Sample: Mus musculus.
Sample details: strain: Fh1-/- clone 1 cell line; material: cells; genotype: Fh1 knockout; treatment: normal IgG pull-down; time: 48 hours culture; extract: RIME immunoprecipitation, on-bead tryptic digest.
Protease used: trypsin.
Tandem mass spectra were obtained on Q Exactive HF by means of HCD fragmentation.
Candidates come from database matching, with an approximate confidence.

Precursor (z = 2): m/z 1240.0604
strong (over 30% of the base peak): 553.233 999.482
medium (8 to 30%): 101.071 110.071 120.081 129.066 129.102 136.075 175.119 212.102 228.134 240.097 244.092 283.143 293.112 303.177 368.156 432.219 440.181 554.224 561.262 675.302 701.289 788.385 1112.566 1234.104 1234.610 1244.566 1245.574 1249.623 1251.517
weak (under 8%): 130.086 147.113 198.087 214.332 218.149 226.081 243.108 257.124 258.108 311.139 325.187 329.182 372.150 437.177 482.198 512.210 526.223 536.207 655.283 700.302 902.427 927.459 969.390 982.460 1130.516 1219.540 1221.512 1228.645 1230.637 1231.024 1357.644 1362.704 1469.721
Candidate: EQQNAFYEILN(-nh3)M(ox)PNLNEEQR (more likely than not)
Matched peaks: 101.07 -> imm. Q, 120.08 -> imm. F, 136.08 -> imm. Y, 175.12 -> y1+, 212.10 -> PN internal, 226.08 -> NE-H2O internal, 228.13 -> NL internal, 240.10 -> b2-H2O+, 243.11 -> QN internal, 244.09 -> NE internal, 257.12 -> QQ internal, 258.11 -> b2+, 283.14 -> FY-CO internal, 293.11 -> YE internal, 303.18 -> y2+, 311.14 -> FY internal, 325.19 -> PNL internal, 368.16 -> b3-H2O+, 432.22 -> y3+, 440.18 -> FYE internal, 482.20 -> b4-H2O+, 553.23 -> b5-H2O+, 554.22 -> b5-NH3+, 561.26 -> y4+, 675.30 -> y5+, 700.30 -> b6-H2O+, 701.29 -> b6-NH3+, 788.39 -> y6+, 902.43 -> y7+, 982.46 -> y8-NH3+, 999.48 -> y8+